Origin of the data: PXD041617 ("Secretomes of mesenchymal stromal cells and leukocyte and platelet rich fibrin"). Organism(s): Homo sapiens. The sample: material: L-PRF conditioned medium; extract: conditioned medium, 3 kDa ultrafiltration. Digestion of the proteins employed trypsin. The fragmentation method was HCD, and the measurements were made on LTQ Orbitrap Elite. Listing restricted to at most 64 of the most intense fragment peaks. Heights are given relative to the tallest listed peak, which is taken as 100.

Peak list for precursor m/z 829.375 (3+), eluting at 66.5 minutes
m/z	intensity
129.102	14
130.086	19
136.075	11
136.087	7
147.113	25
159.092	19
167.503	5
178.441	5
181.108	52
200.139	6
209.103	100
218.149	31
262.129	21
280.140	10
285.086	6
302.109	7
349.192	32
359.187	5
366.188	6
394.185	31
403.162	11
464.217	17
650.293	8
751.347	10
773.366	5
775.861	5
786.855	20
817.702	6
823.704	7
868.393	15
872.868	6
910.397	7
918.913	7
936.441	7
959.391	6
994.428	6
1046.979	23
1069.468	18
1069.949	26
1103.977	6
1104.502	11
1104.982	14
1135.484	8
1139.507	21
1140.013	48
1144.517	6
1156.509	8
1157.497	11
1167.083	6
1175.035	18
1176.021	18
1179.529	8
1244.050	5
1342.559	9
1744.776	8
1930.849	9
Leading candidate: HAANPNGRYYWGGQYTWDMAK
Est. probability: 0.99
PTMs: none; Elemental formula: C113H152N32O31S; Theoretical neutral mass: 2485.1022 Da; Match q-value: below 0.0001; Protein's organism: Homo sapiens; Order not shown by the fragments: P5-Y10, G12-Q14
Fragment assignments: 129.102 -> y1-H2O, 130.086 -> y1-NH3, 136.075 -> Y immonium, 147.113 -> y1, 159.092 -> W immonium, 181.108 -> a2, 200.139 -> y2-H2O, 209.103 -> b2, 218.149 -> y2, 262.129 -> b3-H2O, 280.140 -> b3, 349.192 -> y3, 366.188 -> a4, 394.185 -> b4, 403.162 -> int(TWD), 464.217 -> y4, 650.293 -> y5, 751.347 -> y6, 786.855 -> b14 2+, 823.704 -> precursor-NH3 3+, 868.393 -> b15 2+, 910.397 -> b16-NH3 2+, 918.913 -> b16 2+, 1046.979 -> y17 2+, 1069.468 -> b18 2+, 1103.977 -> y18 2+, 1139.507 -> y19 2+, 1140.013 -> y19 2+ isotope, 1144.517 -> b10, 1156.509 -> y10, 1175.035 -> y20 2+